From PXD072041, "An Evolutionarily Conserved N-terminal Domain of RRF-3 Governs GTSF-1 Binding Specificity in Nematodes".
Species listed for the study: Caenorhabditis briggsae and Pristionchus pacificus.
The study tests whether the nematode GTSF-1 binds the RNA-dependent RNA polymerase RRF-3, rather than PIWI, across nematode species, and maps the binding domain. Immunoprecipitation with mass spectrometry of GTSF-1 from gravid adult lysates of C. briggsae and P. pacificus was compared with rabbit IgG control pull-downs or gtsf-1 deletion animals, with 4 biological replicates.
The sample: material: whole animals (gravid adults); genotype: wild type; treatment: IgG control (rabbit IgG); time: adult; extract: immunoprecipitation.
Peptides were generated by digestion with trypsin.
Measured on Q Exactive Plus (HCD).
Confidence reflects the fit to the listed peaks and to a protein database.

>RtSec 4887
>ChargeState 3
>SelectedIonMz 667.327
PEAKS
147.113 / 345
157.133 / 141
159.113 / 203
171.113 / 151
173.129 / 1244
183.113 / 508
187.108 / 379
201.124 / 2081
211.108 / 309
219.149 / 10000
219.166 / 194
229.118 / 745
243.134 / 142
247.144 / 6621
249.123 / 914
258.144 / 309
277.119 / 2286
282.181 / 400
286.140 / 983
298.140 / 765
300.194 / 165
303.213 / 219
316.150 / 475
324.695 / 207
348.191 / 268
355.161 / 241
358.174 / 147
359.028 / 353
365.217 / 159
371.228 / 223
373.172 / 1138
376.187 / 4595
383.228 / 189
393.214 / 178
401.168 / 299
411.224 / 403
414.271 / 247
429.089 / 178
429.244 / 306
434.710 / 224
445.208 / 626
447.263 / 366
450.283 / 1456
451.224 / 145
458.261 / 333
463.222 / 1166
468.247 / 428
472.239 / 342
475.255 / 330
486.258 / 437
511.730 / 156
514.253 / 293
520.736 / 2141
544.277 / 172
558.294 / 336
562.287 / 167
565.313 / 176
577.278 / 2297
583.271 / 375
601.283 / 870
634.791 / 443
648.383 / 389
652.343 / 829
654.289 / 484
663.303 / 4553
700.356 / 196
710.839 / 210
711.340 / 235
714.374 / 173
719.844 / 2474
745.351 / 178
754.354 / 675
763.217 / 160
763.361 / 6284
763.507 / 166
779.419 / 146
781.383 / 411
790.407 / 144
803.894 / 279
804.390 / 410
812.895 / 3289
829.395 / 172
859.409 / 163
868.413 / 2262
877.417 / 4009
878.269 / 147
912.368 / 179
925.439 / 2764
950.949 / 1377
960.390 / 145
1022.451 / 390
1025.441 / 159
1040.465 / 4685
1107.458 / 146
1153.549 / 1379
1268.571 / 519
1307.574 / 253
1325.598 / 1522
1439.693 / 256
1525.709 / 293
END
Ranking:
- VFEVSLGDLN(+0.98)GSESDFRK - 99%
Chemical formula: C87H134N22O32
Calculated mass: 1998.9535 Da
Share of listed intensity explained: 88%
Backbone bonds with an ion: 17 of 17
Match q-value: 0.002
Order not shown by the fragments: none
Marked peaks: [(147.113, "y1"), (159.113, "int VS-CO"), (171.113, "int LG"), (173.129, "int SL-CO"), (183.113, "int SL-H2O"), (187.108, "int VS"), (201.124, "int SL"), (211.108, "int EV-H2O"), (219.149, "a2"), (229.118, "int EV"), (247.144, "b2"), (249.123, "int FE-CO"), (258.144, "int SLG"), (277.119, "int FE"), (282.181, "int VSL-H2O"), (286.140, "int LGD"), (298.140, "int EVS-H2O"), (300.194, "int VSL"), (303.213, "y2"), (316.150, "int EVS"), (348.191, "a3"), (358.174, "b3-H2O"), (373.172, "int SLGD"), (376.187, "b3"), (401.168, "int GDLN(+0.98)"), (434.710, "y7(2+)"), (447.263, "a4"), (450.283, "y3"), (463.222, "y8(2+)"), (475.255, "b4"), (511.730, "y9-H2O(2+)"), (520.736, "y9(2+)"), (544.277, "b5-H2O"), (562.287, "b5"), (565.313, "y4"), (577.278, "y10(2+)"), (634.791, "y11(2+)"), (652.343, "y5"), (663.303, "y12(2+)"), (710.839, "y13-H2O(2+)"), (711.340, "y13-H2O(2+) 13C"), (719.844, "y13(2+)"), (754.354, "y14-H2O(2+)"), (763.361, "y14(2+)"), (781.383, "y6"), (803.894, "y15-H2O(2+)"), (804.390, "y15-H2O(2+) 13C"), (812.895, "y15(2+)"), (868.413, "y7"), (877.417, "y16(2+)"), (925.439, "y8"), (950.949, "y17(2+)"), (1022.451, "y9-H2O"), (1040.465, "y9"), (1153.549, "y10"), (1268.571, "y11"), (1325.598, "y12"), (1525.709, "y14")]